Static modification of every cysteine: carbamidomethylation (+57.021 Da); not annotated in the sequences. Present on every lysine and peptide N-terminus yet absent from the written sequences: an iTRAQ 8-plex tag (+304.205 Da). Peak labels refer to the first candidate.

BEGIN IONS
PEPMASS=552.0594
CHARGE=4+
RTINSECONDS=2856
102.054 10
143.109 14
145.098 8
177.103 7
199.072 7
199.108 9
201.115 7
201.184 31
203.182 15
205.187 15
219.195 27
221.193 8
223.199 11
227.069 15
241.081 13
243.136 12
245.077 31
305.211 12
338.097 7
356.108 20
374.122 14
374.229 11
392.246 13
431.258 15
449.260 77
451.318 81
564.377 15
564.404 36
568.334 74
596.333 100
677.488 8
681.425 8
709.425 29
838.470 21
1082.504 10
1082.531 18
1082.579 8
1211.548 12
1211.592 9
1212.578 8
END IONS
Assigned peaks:
y1 451.32
y2 564.40
y3 677.49
b1 392.25
b2 449.26
b3 596.33
b4 709.43
b5 838.47
b7 1082.53
b8 1211.59
b2-H2O 431.26
a3 568.33
a4 681.43
int(ED-H2O) 227.07
int(IE) 243.14
int(ED) 245.08
int(EED-H2O) 356.11
int(EED) 374.12
E immonium 102.05
Candidates, best first:
- SGFIEEDELGFILK (0.99)
Calculated mass: 2204.2190 Da | Explained intensity: 70% | Backbone bonds with an ion: 10 of 13 | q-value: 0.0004 | Source protein: Parvalbumin alpha (PVALB, P80079)

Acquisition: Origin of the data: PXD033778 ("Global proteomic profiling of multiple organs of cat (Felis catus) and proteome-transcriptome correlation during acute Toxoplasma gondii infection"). This one is from Felis catus. The digest was prepared with trypsin. Run on TripleTOF 5600.